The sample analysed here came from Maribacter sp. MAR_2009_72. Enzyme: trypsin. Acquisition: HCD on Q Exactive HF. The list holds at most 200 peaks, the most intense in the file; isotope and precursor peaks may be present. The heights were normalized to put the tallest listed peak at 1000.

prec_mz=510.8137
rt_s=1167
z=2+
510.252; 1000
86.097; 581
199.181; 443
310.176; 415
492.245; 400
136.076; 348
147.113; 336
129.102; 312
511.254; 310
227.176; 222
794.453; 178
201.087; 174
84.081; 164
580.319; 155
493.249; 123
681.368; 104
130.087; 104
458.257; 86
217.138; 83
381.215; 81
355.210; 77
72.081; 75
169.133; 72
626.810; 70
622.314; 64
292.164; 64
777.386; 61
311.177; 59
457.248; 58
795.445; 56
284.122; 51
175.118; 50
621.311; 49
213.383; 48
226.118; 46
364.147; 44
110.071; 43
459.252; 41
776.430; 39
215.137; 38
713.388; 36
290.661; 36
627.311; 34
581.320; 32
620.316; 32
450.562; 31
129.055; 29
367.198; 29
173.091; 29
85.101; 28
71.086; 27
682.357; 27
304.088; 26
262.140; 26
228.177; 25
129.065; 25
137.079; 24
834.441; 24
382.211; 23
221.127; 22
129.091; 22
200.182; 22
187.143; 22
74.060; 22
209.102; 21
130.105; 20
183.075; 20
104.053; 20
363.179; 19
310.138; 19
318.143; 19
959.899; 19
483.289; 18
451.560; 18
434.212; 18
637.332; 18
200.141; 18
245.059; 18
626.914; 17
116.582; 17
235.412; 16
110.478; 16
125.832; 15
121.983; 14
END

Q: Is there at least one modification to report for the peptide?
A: Negative.

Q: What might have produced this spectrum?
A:
#1 IILTPQHAK 95%

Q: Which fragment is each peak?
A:
| m/z | ion |
|---|---|
| 147.113 | y1 |
| 355.210 | y3 |
| 580.319 | y5 |
| 290.661 | y5++ |
| 681.368 | y6 |
| 794.453 | y7 |
| 227.176 | b2 |
| 129.102 | y1-H2O |
| 130.087 | y1-NH3 |
| 200.141 | y2-H2O |
| 199.181 | a2 |
| 363.179 | internal-PQH |
| 434.212 | internal-PQHA |
| 74.060 | imm. T |
| 84.081 | imm. K-NH3 |
| 86.097 | imm. L/I |
| 110.071 | imm. H |
| 130.105 | y1-H2O isotope |
| 200.182 | a2 isotope |
| 228.177 | b2 isotope |
| 581.320 | y5 isotope |

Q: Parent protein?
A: DUF3467 domain-containing protein (SAMN05192540_0181, A0A1H4J7G8, Maribacter dokdonensis), residues 58 to 66 (other genes whose proteins hold it: 2).

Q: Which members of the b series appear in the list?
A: b2.

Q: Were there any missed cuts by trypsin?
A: No.